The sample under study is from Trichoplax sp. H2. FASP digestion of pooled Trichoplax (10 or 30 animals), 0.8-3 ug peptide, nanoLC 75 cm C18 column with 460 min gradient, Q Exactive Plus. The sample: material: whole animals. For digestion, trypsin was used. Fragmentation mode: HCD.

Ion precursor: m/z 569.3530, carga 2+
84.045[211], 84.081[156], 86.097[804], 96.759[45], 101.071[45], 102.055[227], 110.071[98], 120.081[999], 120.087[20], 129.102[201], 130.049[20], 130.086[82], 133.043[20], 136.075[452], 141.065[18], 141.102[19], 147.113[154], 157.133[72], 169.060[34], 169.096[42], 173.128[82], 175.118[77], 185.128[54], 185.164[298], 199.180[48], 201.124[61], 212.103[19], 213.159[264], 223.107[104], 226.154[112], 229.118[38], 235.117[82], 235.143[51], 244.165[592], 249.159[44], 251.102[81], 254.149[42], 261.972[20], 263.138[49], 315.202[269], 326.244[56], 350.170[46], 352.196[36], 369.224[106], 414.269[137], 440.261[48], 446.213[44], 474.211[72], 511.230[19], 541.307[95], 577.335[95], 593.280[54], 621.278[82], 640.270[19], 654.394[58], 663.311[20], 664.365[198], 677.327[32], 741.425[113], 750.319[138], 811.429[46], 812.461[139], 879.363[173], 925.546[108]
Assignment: IVIASITAPPR
Confidence: almost certain, 99%
Not ruled out: none in contention
Chemical formula: C52H92N14O14
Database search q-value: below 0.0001
Protein match: Kinesin motor domain-containing protein (TRIADDRAFT_62201, B3SD45)
Ions assigned: {"y1 +R": 175.118, "y3 +PP": 369.224, "y4 +A": 440.261, "y5 +T": 541.307, "y6 +I": 654.394, "y7 +S": 741.425, "y8 +A": 812.461, "y9 +I": 925.546, "b2 +IV": 213.159, "b3 +I": 326.244, "y3-NH3": 352.196, "a2": 185.164, "imm. L/I": 86.097}
Probably co-isolated: EGAPHFEEFSYVAPK/3 at m/z 569.94, with y1 147.113, y2 244.165, y3 315.202, y4 414.269, y5 577.335, y6 664.365, y7 811.429